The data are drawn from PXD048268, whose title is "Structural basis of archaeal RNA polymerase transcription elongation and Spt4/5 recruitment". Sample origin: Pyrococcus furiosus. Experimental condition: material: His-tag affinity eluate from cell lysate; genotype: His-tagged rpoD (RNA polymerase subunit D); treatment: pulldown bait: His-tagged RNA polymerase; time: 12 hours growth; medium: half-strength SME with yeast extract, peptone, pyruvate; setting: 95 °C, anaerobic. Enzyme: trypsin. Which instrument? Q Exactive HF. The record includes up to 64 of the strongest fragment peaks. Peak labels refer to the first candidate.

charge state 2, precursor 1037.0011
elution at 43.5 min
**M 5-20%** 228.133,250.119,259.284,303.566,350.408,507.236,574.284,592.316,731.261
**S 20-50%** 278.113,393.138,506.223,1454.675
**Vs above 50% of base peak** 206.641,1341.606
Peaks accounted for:
- y13, 1341.606
- y14, 1454.675
- b2, 278.113
- b3, 393.138
- b4, 506.223
- a2, 250.119
Proposed sequence: NYDLILPYGYGEVASGGER
Conf.: 0.90
Chemical formula: C93H137N23O31; Calculated mass: 2071.9851 Da; Error: +1.2 ppm; Share of listed intensity explained: 67%; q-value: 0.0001; From protein: Asparagine synthetase (PFDSM3638_09825, A0A5C0XQN1)